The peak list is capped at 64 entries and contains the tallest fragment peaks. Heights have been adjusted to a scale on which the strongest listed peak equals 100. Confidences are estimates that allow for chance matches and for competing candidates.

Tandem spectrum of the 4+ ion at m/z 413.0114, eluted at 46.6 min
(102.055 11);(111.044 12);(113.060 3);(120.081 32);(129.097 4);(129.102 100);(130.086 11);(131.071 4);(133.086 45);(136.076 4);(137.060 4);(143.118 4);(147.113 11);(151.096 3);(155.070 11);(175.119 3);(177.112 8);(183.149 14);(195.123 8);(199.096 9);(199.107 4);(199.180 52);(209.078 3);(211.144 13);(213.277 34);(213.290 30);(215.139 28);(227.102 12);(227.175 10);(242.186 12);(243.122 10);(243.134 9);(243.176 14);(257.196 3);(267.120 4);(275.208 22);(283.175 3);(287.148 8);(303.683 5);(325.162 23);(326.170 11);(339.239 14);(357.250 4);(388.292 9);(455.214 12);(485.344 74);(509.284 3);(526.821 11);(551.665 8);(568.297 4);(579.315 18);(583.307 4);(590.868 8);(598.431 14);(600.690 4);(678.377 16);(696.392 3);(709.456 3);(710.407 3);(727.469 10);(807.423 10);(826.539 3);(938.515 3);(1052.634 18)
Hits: {"LLEIKPEVELPLKK": "99%"}
Modified residues: none | Explained intensity: 49% | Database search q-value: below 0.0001 | Observed mass: 1648.016 Da
Peak labels:
(102.055 11) <imm E>;(111.044 12) <none>;(113.060 3) <none>;(120.081 32) <none>;(129.097 4) <none>;(129.102 100) <y1-H2O>;(130.086 11) <y1-NH3>;(131.071 4) <none>;(133.086 45) <none>;(136.076 4) <none>;(137.060 4) <none>;(143.118 4) <none>;(147.113 11) <y1>;(151.096 3) <none>;(155.070 11) <none>;(175.119 3) <none>;(177.112 8) <none>;(183.149 14) <none>;(195.123 8) <none>;(199.096 9) <none>;(199.107 4) <none>;(199.180 52) <a2>;(209.078 3) <none>;(211.144 13) <none>;(213.277 34) <none>;(213.290 30) <none>;(215.139 28) <none>;(227.102 12) <none>;(227.175 10) <b2>;(242.186 12) <none>;(243.122 10) <none>;(243.134 9) <none>;(243.176 14) <y4(2+)>;(257.196 3) <y2-H2O>;(267.120 4) <none>;(275.208 22) <y2>;(283.175 3) <none>;(287.148 8) <none>;(303.683 5) <none>;(325.162 23) <none>;(326.170 11) <int(PEV)>;(339.239 14) <int(IKP)>;(357.250 4) <none>;(388.292 9) <y3>;(455.214 12) <int(PEVE)>;(485.344 74) <y4>;(509.284 3) <none>;(526.821 11) <y9(2+)>;(551.665 8) <none>;(568.297 4) <int(PEVEL)>;(579.315 18) <none>;(583.307 4) <none>;(590.868 8) <y10(2+)>;(598.431 14) <y5>;(600.690 4) <none>;(678.377 16) <none>;(696.392 3) <none>;(709.456 3) <y6-H2O>;(710.407 3) <none>;(727.469 10) <y6>;(807.423 10) <none>;(826.539 3) <y7>;(938.515 3) <none>;(1052.634 18) <y9>

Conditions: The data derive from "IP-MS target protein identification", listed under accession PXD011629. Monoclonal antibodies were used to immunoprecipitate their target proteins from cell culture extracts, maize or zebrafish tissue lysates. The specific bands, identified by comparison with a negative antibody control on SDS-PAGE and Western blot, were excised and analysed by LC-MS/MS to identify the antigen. Conditions of this sample: material: SDS-PAGE gel band of immunoprecipitate; treatment: immunoprecipitation with monoclonal antibody; extract: antibody pull-down, in-gel digest. Peptides were produced with trypsin as the protease. Fragmentation used: HCD.